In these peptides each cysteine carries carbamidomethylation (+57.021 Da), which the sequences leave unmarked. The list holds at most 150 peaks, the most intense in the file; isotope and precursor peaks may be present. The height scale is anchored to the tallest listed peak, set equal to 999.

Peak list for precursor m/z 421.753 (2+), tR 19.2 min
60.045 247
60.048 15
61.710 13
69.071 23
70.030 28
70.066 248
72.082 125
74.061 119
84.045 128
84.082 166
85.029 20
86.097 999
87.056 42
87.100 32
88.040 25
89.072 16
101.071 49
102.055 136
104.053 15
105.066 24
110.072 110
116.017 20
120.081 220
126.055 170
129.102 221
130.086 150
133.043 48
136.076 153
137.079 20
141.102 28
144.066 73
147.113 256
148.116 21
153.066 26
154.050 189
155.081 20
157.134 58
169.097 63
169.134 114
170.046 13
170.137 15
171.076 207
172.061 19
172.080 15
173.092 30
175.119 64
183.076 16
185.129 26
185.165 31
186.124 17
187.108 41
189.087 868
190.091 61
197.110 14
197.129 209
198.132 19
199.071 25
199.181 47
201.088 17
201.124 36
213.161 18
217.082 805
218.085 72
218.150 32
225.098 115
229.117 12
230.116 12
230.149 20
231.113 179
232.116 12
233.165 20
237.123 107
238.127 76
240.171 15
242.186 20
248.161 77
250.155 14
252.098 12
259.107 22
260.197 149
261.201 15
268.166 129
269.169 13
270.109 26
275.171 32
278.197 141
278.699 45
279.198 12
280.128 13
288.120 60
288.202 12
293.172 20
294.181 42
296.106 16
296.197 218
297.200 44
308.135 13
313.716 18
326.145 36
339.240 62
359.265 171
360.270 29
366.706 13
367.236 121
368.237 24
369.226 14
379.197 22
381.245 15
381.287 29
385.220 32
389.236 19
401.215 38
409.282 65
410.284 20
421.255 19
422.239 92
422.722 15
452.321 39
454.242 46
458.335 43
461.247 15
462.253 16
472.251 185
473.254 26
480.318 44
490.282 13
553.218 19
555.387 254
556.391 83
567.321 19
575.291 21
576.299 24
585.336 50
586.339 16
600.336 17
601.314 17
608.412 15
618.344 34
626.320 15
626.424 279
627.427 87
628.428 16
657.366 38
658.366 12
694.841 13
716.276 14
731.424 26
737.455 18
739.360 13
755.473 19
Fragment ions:
m/z 60.045: a1
m/z 70.066: immonium P
m/z 72.082: immonium V
m/z 84.045: immonium E-H2O
m/z 84.082: immonium K-NH3
m/z 86.097: immonium L/I
m/z 87.100: immonium L/I 13C
m/z 102.055: immonium E
m/z 129.102: y1-H2O
m/z 130.086: y1-NH3
m/z 141.102: AP-CO internal
m/z 147.113: y1
m/z 148.116: y1 13C
m/z 169.097: AP internal
m/z 169.134: PV-CO internal
m/z 170.137: PV-CO internal 13C
m/z 173.092: EA-CO internal
m/z 183.076: EA-H2O internal
m/z 185.165: VL-CO internal
m/z 189.087: a2
m/z 190.091: a2 13C
m/z 197.129: PV internal
m/z 198.132: PV internal 13C
m/z 199.071: b2-H2O
m/z 201.088: EA internal
m/z 213.161: VL internal
m/z 217.082: b2
m/z 218.085: b2 13C
m/z 242.186: y2-H2O
m/z 260.197: y2
m/z 261.201: y2 13C
m/z 268.166: APV internal
m/z 269.169: APV internal 13C
m/z 270.109: b3-H2O
m/z 278.197: y5(2+)
m/z 278.699: y5(2+) 13C
m/z 279.198: y5(2+) 13C2
m/z 288.120: b3
m/z 296.197: PVV internal
m/z 297.200: PVV internal 13C
m/z 313.716: y6(2+)
m/z 359.265: y3
m/z 360.270: y3 13C
m/z 367.236: APVV internal
m/z 368.237: APVV internal 13C
m/z 409.282: PVVL internal
m/z 410.284: PVVL internal 13C
m/z 458.335: y4
m/z 555.387: y5
m/z 556.391: y5 13C
m/z 626.424: y6
m/z 627.427: y6 13C
m/z 628.428: y6 13C2
m/z 737.455: y7-H2O
m/z 755.473: y7
Best match: SEAPVVLK
How sure: high, 99%
Theoretical neutral mass: 841.4909 Da | Backbone bonds with an ion: 7 of 7 | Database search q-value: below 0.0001 | Residues the ladder does not order: none

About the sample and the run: Protein cleavage by trypsin. The fragments were produced by HCD.